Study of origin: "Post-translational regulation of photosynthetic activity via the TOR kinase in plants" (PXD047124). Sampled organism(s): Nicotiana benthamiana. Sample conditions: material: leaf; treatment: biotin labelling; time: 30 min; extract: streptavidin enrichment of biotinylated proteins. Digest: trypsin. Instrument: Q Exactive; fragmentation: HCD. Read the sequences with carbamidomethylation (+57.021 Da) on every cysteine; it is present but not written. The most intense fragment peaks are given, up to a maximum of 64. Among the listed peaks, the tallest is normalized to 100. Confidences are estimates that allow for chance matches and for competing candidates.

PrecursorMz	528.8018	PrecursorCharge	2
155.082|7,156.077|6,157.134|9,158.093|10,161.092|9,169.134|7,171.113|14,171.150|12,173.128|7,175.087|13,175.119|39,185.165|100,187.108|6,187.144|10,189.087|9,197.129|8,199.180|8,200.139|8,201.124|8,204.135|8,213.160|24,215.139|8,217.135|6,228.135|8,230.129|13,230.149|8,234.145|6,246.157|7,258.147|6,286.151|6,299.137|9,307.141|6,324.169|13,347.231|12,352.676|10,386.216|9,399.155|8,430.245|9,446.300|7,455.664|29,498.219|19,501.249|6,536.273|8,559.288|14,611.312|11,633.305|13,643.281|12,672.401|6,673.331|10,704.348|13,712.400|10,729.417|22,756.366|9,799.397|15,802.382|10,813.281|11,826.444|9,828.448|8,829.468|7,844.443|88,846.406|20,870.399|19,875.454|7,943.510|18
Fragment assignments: 234.15 = y2; 347.23 = y3; 446.30 = y4; 672.40 = y6; 729.42 = y7; 844.44 = y8; 943.51 = y9; 213.16 = b2; 611.31 = b6; 712.40 = y7-NH3; 826.44 = y8-H2O; 185.17 = a2; 399.16 = N[Deamidated]GPE internal
Likeliest peptide: IVN[Deamidated]GPEVLSK (prob. 99%)
Matched intensity: 37%
Cleavages seen: 7 of 9
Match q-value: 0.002
Observed mass: 1055.589 Da
Order not fixed by the main ion series: P5-E6, S9-K10